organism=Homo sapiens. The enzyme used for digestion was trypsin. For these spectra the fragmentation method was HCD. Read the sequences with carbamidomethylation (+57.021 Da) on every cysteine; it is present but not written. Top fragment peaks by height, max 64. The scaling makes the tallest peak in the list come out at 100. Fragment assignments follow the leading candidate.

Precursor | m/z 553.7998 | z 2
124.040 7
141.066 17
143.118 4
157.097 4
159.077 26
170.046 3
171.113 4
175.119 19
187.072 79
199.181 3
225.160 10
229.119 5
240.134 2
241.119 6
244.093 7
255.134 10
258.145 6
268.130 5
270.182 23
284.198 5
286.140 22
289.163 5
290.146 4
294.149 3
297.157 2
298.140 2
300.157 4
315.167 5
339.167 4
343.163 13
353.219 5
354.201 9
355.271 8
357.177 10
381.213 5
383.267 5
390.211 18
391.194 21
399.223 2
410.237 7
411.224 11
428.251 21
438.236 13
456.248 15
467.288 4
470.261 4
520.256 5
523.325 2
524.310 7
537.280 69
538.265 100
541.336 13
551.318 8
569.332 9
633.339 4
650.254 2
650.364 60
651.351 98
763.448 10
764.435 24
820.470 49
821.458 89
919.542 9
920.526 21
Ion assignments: y1 175.12; y2 290.15; y3 391.19; y4 538.27; y5 651.35; y6 764.44; y7 821.46; y8 920.53; b2 187.07; b3 286.14; b4 343.16; b5 456.25; b6 569.33; y4-H2O 520.26; y5-H2O 633.34; b3-H2O 268.13; b5-H2O 438.24; b6-H2O 551.32; a2 159.08; a3 258.15; a4 315.17; a5 428.25; a6 541.34; GL-CO internal 143.12; VG internal 157.10; GL internal 171.11; EV internal 229.12; VGL internal 270.18; GLL internal 284.20; VGLL internal 383.27; EVGL internal 399.22
Call: GEVGLLFTN[+0.9840]R [very likely]
Modifications: deamidation on N9
Precursor error: +7.5 ppm
Share of listed intensity explained: 64%
Bond coverage: 8 of 9
From protein: mRNA turnover protein 4 homolog (MRTO4, Q9UKD2)